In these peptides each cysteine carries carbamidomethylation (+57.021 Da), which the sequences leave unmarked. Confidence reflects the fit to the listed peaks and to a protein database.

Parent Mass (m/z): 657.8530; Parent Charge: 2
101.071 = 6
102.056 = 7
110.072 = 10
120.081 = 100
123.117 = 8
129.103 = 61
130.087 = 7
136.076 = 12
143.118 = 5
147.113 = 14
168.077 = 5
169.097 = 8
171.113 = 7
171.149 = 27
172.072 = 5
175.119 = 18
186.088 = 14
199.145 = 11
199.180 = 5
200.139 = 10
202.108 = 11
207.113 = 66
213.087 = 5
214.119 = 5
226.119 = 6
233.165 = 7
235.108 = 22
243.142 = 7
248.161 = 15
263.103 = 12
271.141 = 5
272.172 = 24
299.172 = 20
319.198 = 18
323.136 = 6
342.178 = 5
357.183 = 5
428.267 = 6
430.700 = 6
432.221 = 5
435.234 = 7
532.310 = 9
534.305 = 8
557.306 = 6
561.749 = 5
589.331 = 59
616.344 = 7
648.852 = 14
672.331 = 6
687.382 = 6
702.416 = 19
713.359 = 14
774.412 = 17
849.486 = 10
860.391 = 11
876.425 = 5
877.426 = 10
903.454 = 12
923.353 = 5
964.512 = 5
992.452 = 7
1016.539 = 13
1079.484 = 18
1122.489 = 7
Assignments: y1 175.119 | y4 432.221 | y6 616.344 | y7 687.382 | y8 774.412 | y9 903.454 | y10 1016.539 | b2 186.088 | b3 299.172 | b2-H2O 168.077 | a1 101.071 | p-H2O++ 648.852 | Imm-E 102.056
What it could be: {"QGILESAAIEAGR": "99%"}
Elemental formula: C55H95N17O20
Monoisotopic mass: 1313.6939 Da
Error: -1.9 ppm
Explained intensity: 16%
Bond coverage: 8 of 12
Protein: Uncharacterized protein (Esi_0102_0071, D7FGX5)
Organism: Ectocarpus siliculosus
Observed mass: 1313.691 Da
Residues the ladder does not order: Q1-G2, A8-I9, E10-G12
Probable co-eluting peptide: KAPASSGGGM[+15.9949]FDFLGGGVATK [z=3] - y1 147.113 | b2 200.139 | y2 248.161 | y3 319.198 | y6 532.310 | y7 589.331 | y8 702.416 | b9 713.359 | y9 849.486 | b10 860.391 | y10 964.512 | b12 1122.489

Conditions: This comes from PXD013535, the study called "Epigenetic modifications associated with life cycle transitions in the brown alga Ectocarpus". Organism(s): Ectocarpus siliculosus. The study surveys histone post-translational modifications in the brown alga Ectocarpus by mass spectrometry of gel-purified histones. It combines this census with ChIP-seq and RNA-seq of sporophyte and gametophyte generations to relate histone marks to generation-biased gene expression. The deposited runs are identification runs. Recorded for this sample: strain: Ec32; material: histones from isolated nuclei; extract: acid-extracted histones, SDS-PAGE gel band, protease digest. Digestion enzyme: trypsin. How were the spectra acquired? On Q Exactive HF-X, using HCD.